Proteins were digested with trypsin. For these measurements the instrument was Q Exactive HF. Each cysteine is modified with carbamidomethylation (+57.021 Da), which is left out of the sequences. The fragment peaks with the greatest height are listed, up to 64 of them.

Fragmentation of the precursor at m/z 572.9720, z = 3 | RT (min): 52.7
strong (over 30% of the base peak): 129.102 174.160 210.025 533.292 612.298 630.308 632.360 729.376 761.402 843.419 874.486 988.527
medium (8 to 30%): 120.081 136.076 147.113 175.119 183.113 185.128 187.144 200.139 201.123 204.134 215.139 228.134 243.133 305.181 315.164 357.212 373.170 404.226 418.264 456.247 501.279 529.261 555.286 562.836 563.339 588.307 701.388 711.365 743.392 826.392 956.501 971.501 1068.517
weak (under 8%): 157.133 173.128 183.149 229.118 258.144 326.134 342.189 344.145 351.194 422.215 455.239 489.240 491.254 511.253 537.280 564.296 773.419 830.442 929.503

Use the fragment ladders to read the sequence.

Given a precursor m/z of 572.9720 and a charge of 3+, the neutral mass equals 1715.894 Da.

For the y series, read from the C-terminus and start from water plus a proton (19.018):
y1 147.113: +128.095 = K
y2 204.134: +57.021 = G
y3 305.181: +101.047 = T
y4 418.264: +113.083 = L/I
y5 533.292: +115.028 = D
y6 632.360: +99.068 = V
y7 761.402: +129.042 = E
y8 874.486: +113.084 = L/I
y9 988.527: +114.041 = N
From the end of the y ladder to the whole peptide (MH+): 728.37 = a gap that this step does not resolve

b ladder (N-terminus first), start = proton (1.007):
b2 258.144: +257.137 = possibly E + K, or R + T (order not shown)
b3 357.212: +99.068 = V
b5 529.261: +172.049 = possibly D + G (order not shown)
b6 630.308: +101.047 = T
b7 729.376: +99.068 = V
b8 843.419: +114.043 = N
b9 956.501: +113.082 = L/I

That gives (257.137 Da)V(172.049 Da)TVNLEVDLTGK; these steps do not settle the rest. L = Leu or Ile.

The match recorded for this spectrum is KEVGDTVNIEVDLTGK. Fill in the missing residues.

257.137 Da is KE, whose residues add up to 257.138.
172.049 Da is GD, whose residues add up to 172.048.
The whole peptide comes to 1715.894 Da, against 1715.894 measured.

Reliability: 0.99
Fragment annotation: y7 (761.402); y6 (632.360); b6 (630.308); y1-H2O (129.102); b8 (843.419); y5 (533.292); b7 (729.376); b6-H2O (612.298); y9 (988.527); y8 (874.486); y3 (305.181); int NI-CO (200.139); y4 (418.264); y4-NH3²⁺ (201.123); y7-H2O (743.392); y2 (204.134); int LT (215.139); b5 (529.261); y1 (147.113); b8-NH3 (826.392); int NI (228.134); b7-H2O (711.365); b9 (956.501); b3 (357.212); int LT-CO (187.144); int TVN (315.164); b10-NH3 (1068.517); int VGDT (373.170); int IE (243.133); int VNIE (456.247); y9-NH3 (971.501); int EV (229.118); b8²⁺ (422.215); b5-H2O (511.253); b2 (258.144); int EVD (344.145); int EVD-H2O (326.134)